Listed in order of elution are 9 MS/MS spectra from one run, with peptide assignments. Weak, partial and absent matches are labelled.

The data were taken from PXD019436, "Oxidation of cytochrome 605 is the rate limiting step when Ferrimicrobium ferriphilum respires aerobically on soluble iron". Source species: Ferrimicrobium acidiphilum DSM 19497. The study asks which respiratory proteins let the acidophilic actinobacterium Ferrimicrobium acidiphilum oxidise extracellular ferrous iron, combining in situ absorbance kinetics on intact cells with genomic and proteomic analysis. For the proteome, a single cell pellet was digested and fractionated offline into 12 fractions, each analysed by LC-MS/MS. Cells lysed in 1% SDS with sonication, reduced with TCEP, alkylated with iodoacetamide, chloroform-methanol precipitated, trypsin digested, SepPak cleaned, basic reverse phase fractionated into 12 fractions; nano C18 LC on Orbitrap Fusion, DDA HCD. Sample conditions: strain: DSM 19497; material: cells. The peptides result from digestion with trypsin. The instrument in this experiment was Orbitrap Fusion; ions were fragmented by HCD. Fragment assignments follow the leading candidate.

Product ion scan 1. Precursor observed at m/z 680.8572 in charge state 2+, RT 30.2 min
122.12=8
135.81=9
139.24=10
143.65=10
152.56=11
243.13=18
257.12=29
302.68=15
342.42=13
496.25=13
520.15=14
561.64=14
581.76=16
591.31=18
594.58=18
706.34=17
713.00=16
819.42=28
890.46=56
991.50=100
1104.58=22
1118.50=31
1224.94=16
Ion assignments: 257.12 [b(4)], 496.25 [y(9)++], 591.31 [y(5)], 706.34 [y(6)], 819.42 [y(7)], 890.46 [y(8)], 991.50 [y(9)], 1104.58 [y(10)]
Candidate: AGGAITALDTVESR [0.90]
Calculated monoisotopic mass: 1359.6994 Da; Error: +0.3 ppm; Matched intensity: 56%; Cleavages seen: 6 of 13; Peptide ends: one end was not made by the enzyme

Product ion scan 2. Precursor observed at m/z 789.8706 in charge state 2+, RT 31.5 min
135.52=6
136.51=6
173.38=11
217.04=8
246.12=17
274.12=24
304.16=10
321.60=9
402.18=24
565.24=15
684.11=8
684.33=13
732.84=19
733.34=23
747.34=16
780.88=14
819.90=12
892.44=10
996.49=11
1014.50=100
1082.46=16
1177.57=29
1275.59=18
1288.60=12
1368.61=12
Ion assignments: 246.12 [a(2)], 274.12 [b(2)], 402.18 [b(3)], 565.24 [b(4)], 747.34 [y(7)], 996.49 [y(10)-H2O], 1014.50 [y(10)], 1177.57 [y(11)], 1288.60 [y(12)-NH3]
Candidate: SWQYPAVGHTVNGY [0.90]
Calculated monoisotopic mass: 1577.7263 Da; Error: +0.2 ppm; Matched intensity: 56%; Cleavages seen: 4 of 13; Peptide ends: one end was not made by the enzyme

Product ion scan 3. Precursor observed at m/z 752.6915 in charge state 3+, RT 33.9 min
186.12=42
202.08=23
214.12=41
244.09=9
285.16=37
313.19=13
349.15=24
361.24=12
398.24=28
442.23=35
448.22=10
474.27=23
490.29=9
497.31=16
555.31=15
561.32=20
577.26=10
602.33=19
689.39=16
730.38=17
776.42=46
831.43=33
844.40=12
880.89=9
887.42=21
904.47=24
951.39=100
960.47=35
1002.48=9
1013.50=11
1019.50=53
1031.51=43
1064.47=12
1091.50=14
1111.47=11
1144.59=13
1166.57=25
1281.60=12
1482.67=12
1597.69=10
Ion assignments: 202.08 [b(2)], 313.19 [int. QLA], 349.15 [b(3)], 442.23 [int. QLAE], 448.22 [b(4)], 474.27 [y(4)], 577.26 [b(5)], 602.33 [y(5)], 730.38 [y(6)], 831.43 [y(7)], 960.47 [y(8)], 1013.50 [y(9)-H2O], 1031.51 [y(9)], 1111.47 [b(9)], 1144.59 [y(10)]
Candidate: SNFVEYQDQLAETQQGLER isolated at M+1 [0.99]
Calculated monoisotopic mass: 2254.0502 Da; Matched intensity: 35%; Cleavages seen: 11 of 18

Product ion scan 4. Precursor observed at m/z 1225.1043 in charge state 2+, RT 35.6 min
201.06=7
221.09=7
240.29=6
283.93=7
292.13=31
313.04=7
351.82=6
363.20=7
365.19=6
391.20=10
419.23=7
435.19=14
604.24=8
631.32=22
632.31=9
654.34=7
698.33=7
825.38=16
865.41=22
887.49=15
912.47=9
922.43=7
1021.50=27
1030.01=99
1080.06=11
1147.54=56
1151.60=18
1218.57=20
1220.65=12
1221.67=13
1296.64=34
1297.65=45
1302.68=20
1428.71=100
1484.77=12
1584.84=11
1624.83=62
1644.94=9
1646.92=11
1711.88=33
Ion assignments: 221.09 [b(2)], 292.13 [b(3)], 391.20 [b(4)], 419.23 [y(4)], 435.19 [int. PSYS], 825.38 [b(8)], 865.41 [y(8)], 922.43 [b(9)], 1021.50 [b(10)], 1030.01 [y(20)++], 1147.54 [y(11)], 1218.57 [y(12)], 1302.68 [b(13)], 1428.71 [y(14)], 1624.83 [y(16)], 1711.88 [y(17)]
Candidate: GYAVPSYSPVPLAPANP[Oxidation]FADANSK [0.35]

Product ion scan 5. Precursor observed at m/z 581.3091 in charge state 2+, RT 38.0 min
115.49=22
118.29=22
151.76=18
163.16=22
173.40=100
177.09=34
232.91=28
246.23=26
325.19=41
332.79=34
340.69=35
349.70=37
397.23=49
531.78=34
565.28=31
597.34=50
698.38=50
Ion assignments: 177.09 [y(2)], 565.28 [y(6)], 597.34 [b(6)], 698.38 [b(7)]
Candidate: QAGINITLSSAS [0.70]

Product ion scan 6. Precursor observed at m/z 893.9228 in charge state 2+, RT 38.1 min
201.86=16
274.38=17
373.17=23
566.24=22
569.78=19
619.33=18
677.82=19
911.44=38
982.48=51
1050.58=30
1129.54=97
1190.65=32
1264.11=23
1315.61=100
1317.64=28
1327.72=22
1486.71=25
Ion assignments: 373.17 [int. DSGI], 619.33 [y(5)], 911.44 [y(7)], 982.48 [y(8)], 1129.54 [y(9)], 1315.61 [y(11)]
Candidate: VDSGIDAFAYETLEEK [0.90]
Calculated monoisotopic mass: 1785.8309 Da; Error: +0.1 ppm; Matched intensity: 56%; Cleavages seen: 5 of 15; Peptide ends: one end was not made by the enzyme

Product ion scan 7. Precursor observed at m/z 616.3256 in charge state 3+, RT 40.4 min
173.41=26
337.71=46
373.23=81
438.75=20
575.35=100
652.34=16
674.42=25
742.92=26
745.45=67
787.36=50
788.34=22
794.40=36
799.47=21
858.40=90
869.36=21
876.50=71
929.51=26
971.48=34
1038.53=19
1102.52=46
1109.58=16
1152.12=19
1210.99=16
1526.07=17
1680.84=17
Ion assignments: 337.71 [b(6)++], 373.23 [b(7)++], 674.42 [b(6)], 745.45 [b(7)], 1102.52 [y(11)]
Candidate: KVFLVSASPEEVVGPMAS [0.30]

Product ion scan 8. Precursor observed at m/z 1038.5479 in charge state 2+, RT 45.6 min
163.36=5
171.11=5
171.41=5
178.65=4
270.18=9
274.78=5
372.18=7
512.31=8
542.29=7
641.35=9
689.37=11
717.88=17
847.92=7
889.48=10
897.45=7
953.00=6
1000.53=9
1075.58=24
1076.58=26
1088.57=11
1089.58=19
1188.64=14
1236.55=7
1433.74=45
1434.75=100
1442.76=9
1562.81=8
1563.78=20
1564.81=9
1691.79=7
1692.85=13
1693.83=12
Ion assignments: 171.11 [b(2)], 270.18 [b(3)], 372.18 [int. LEE], 512.31 [b(5)], 641.35 [b(6)], 889.48 [y(7)-H2O], 1075.58 [y(9)], 1076.58 [y(9) isotope], 1433.74 [y(12)], 1434.75 [y(12) isotope], 1562.81 [y(13)]
Candidate: AVVLEEPNFPALYDLVER isolated at M+2 [0.85]
Calculated monoisotopic mass: 2073.0783 Da; Matched intensity: 55%; Cleavages seen: 5 of 17

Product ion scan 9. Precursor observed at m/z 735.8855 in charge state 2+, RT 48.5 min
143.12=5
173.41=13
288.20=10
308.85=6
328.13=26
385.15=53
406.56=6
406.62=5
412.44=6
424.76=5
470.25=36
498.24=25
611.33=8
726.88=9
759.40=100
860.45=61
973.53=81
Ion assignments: 288.20 [y(2)], 328.13 [b(3)], 385.15 [b(4)], 470.25 [a(5)], 498.24 [b(5)], 611.33 [b(6)], 726.88 [precursor-H2O++], 759.40 [y(7)], 860.45 [y(8)], 973.53 [y(9)]
Candidate: C[Pyro-carbamidomethyl]LAGILTPSTGEIR [0.40]